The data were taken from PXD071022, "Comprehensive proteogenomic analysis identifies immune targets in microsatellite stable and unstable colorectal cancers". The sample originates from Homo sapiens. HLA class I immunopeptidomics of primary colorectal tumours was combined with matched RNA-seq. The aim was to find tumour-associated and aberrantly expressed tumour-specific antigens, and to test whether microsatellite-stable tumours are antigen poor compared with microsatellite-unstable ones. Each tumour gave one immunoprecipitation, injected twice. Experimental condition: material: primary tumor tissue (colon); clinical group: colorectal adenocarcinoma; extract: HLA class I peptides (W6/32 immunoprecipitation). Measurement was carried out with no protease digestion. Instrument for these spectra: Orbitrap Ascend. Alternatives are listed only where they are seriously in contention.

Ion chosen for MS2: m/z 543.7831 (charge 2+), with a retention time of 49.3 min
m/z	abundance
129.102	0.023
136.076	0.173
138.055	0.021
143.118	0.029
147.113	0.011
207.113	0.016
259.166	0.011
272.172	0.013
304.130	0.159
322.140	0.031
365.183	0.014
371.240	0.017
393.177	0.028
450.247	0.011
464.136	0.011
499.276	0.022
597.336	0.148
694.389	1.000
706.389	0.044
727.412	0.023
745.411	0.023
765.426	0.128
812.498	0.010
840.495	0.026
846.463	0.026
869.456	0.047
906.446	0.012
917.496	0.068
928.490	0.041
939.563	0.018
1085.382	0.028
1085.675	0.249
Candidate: GTYAPPEVPR (prob. 99%)
Mods: none | Calculated mass: 1085.5506 Da | Cleavages seen: 6 of 9 | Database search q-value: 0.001
Annotated peaks:
  272.172 y(2)
  371.240 y(3)
  597.336 y(5)
  694.389 y(6)
  765.426 y(7)
  928.490 y(8)
  322.140 b(3)
  393.177 b(4)
  304.130 b(3)-H2O
  365.183 a(4)
  136.076 immonium Y